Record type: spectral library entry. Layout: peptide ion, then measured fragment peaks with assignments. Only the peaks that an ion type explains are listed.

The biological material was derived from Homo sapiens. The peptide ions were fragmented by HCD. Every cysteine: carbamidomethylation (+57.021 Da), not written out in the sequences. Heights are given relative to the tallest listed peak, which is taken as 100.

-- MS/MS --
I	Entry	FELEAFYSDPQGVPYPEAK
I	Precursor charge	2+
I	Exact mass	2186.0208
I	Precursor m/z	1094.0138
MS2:
101.071 Th, 10 = immonium Q
102.055 Th, 5 = immonium E
120.080 Th, 46 = immonium F
129.102 Th, 16 = y1-H2O
130.086 Th, 5 = y1-NH3
136.075 Th, 28 = immonium Y
147.112 Th, 16 = y1
169.133 Th, 5 = internal VP-CO
197.128 Th, 12 = internal VP
201.086 Th, 6 = internal EA
201.122 Th, 12 = y2-NH3
215.138 Th, 5 = internal EL-CO
218.150 Th, 20 = y2
226.117 Th, 6 = internal PQ
227.102 Th, 8 = internal PE
243.132 Th, 25 = internal EL
249.122 Th, 13 = a2
261.122 Th, 10 = internal PY
277.117 Th, 40 = b2
283.140 Th, 12 = internal PQG
298.139 Th, 19 = internal PEA
311.135 Th, 5 = internal FY
314.171 Th, 17 = internal LEA
348.153 Th, 9 = internal EAF
382.206 Th, 9 = internal PQGV
390.200 Th, 14 = b3
444.244 Th, 66 = y4
607.310 Th, 5 = y5
704.359 Th, 100 = y6
860.447 Th, 5 = y8
1085.013 Th, 9 = p-H2O²⁺
1085.555 Th, 37 = y10
Confidence: 99%

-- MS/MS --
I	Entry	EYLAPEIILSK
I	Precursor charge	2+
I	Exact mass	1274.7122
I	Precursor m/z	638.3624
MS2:
102.054 Th, 4 = a1
129.102 Th, 6 = y1-H2O
136.075 Th, 11 = immonium Y
185.129 Th, 4 = internal LA
227.104 Th, 5 = internal PE
234.144 Th, 4 = y2
265.117 Th, 63 = a2
275.100 Th, 11 = b2-H2O
293.112 Th, 49 = b2
340.188 Th, 13 = internal PEI
347.229 Th, 9 = y3
388.186 Th, 24 = b3-H2O
400.249 Th, 39 = y7²⁺
406.197 Th, 16 = b3
435.763 Th, 4 = y8²⁺
453.270 Th, 18 = internal PEII
460.314 Th, 7 = y4
566.354 Th, 11 = internal PEIIL
573.400 Th, 7 = y5
702.438 Th, 8 = y6
781.491 Th, 5 = y7-H2O
799.489 Th, 100 = y7
870.525 Th, 46 = y8
983.613 Th, 27 = y9
Confidence: 99%